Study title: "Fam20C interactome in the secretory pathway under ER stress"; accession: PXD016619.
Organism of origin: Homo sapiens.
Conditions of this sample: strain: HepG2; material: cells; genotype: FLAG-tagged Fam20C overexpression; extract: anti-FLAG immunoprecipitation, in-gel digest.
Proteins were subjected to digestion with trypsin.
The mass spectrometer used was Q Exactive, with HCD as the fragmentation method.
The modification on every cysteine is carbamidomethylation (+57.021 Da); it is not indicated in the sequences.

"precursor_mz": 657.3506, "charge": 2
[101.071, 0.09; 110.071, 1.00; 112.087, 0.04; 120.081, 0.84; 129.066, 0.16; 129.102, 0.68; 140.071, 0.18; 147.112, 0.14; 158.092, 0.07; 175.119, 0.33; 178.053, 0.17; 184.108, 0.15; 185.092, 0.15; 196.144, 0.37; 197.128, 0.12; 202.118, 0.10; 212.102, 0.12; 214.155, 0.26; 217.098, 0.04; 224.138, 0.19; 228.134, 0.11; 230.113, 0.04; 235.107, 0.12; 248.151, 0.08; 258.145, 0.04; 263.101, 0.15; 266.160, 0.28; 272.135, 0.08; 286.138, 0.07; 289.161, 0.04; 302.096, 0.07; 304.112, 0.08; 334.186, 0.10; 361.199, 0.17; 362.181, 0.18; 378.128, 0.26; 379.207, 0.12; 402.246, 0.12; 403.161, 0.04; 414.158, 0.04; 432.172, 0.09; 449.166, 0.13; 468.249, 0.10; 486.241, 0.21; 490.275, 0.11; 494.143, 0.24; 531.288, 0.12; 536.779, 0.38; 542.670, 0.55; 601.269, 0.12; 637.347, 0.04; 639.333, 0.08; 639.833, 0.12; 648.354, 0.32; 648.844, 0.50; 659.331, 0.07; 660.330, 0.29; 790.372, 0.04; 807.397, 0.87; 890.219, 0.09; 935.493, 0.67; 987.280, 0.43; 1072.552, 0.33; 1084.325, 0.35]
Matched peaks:
175.119 y1
289.161 y2
402.246 y3
531.288 y4
660.330 y5
807.397 y6
935.493 y7
468.249 y7^2+
1072.552 y8
536.779 y8^2+
379.207 b3
158.092 y1-NH3
272.135 y2-NH3
790.372 y6-NH3
224.138 b2-H2O
361.199 b3-H2O
362.181 b3-NH3
490.275 b4-NH3
637.347 b5-NH3
101.071 a1
214.155 a2
648.844 parent-NH3^2+
228.134 int LN
266.160 int HK
110.071 Imm-H
112.087 Imm-R-NH3
120.081 Imm-F
Top candidate: QIHKFEELNR - confident, 99%
Modifications: none | Molecular formula: C58H92N18O17 | Precursor mass error: -1.6 ppm | Explained intensity: 54% | Bond coverage: 8 of 9 | Protein match: Eukaryotic translation initiation factor 3 subunit L (EIF3L, Q9Y262) | Species: Homo sapiens | Order not shown by the fragments: Q1-I2